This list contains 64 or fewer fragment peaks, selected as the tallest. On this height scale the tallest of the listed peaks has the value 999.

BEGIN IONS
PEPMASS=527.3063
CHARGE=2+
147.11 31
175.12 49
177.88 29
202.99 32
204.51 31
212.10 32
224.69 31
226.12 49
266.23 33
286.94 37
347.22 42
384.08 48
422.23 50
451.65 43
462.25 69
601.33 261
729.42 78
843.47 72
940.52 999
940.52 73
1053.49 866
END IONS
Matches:
#1 IPNKPTQQK (prob. 99%)
Modifications: none; Monoisotopic mass: 1052.5978 Da; Explained intensity: 21%; Cleavages seen: 5 of 8; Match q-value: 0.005
Peak identities: 601.33 (y(5)) | 729.42 (y(6)) | 940.52 (y(8)) | 843.47 (y(7)) | 462.25 (y(8)-NH3(2+)) | 422.23 (y(7)(2+)) | 147.11 (y(1))

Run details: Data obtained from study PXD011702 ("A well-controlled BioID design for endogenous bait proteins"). Sample species: Homo sapiens. The sample: strain: HCT116; material: cells; treatment: doxorubicin and biotin; dose: doxorubicin 1 µM; biotin 50 µM; time: 24 h; medium: McCoy's 5A with dialyzed FBS; extract: streptavidin enrichment of biotinylated proteins. The proteins underwent trypsin digestion. MS instrument: Q Exactive. Peaks come from MaxQuant's processed lists, in which most multiply charged fragments are given as 1+.